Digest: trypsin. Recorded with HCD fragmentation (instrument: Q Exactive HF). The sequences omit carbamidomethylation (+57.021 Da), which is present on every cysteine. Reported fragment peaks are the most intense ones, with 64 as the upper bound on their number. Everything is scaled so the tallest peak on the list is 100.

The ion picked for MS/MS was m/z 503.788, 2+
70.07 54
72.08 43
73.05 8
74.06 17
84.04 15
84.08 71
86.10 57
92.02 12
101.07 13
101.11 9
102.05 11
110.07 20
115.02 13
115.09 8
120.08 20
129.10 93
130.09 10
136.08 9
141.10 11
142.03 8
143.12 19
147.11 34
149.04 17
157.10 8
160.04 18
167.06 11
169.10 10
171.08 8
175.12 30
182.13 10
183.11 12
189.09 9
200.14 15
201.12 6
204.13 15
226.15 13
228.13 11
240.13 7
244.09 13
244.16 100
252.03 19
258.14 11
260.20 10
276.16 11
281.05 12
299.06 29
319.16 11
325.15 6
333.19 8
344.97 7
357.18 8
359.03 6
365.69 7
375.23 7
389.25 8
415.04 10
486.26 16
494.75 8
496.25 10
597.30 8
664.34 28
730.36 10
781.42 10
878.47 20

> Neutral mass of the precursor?
It is 1005.561 Da, since (m/z − 1.00728) × 2 gives that value.

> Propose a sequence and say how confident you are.
KPAITYGTR - 0.99

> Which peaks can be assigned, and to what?
m/z 70.07: P immonium
m/z 74.06: T immonium
m/z 84.08: K-NH3 immonium
m/z 86.10: L/I immonium
m/z 101.11: a1
m/z 136.08: Y immonium
m/z 175.12: y1
m/z 226.15: b2
m/z 333.19: y3
m/z 496.25: y4
m/z 597.30: y5
m/z 781.42: y7
m/z 878.47: y8

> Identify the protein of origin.
Beta-Ala-His dipeptidase (CNDP1, Q96KN2), residues 236 to 244.

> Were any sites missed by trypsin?
None.